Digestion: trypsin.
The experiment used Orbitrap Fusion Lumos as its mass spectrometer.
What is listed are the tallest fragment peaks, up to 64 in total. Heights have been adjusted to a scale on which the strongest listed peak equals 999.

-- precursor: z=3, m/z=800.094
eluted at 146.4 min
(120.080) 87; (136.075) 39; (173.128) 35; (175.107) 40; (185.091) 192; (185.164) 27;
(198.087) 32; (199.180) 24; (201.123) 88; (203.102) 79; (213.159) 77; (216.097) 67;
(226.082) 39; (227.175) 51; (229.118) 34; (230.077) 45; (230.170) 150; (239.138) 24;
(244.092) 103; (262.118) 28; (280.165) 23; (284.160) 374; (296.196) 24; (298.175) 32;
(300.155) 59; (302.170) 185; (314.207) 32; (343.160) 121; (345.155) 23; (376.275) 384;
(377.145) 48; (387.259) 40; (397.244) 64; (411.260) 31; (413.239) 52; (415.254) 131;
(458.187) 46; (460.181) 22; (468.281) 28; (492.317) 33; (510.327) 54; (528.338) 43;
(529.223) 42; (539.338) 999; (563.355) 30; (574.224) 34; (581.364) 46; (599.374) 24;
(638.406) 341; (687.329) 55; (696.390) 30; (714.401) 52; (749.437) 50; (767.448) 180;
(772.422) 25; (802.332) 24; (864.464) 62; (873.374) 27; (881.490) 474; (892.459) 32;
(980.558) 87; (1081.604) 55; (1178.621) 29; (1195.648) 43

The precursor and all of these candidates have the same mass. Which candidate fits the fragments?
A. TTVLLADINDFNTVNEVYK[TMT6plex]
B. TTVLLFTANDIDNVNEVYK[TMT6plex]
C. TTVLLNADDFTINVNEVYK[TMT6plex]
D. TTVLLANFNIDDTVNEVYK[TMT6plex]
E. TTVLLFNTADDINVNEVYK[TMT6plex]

A fits best. In terms of matched b and y ions, the counts are 14 for A, 10 for B, 10 for C, 12 for D and 10 for E.

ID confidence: 99%
Annotation: imm. F at 120.08; imm. Y at 136.08; int(TV-CO) at 173.13; a2 at 175.11; b2-H2O at 185.09; int(VL-CO) at 185.16; int(NT-H2O) at 198.09; int(LL-CO) at 199.18; int(TV) at 201.12; b2 at 203.10; int(VL) at 213.16; int(NT) at 216.10; int(NE-H2O) at 226.08; int(LL) at 227.18; int(DI) at 229.12; int(ND) at 230.08; whole tag at 230.17; int(NE) at 244.09; int(FN) at 262.12; b3-H2O at 284.16; int(TVL-H2O) at 296.20; int(LAD) at 300.16; b3 at 302.17; int(TVL) at 314.21; int(DIN) at 343.16; y1 at 376.28; int(NDF) at 377.15; a4 at 387.26; b4-H2O at 397.24; int(LLAD) at 413.24; b4 at 415.25; int(DIND) at 458.19; b5-H2O at 510.33; b5 at 528.34; y2 at 539.34; b6-H2O at 581.36; b6 at 599.37; y3 at 638.41; b7-H2O at 696.39; b7 at 714.40; y4-H2O at 749.44; y4 at 767.45; y5-NH3 at 864.46; y5 at 881.49; y6 at 980.56; y7 at 1081.60; y8-NH3 at 1178.62; y8 at 1195.65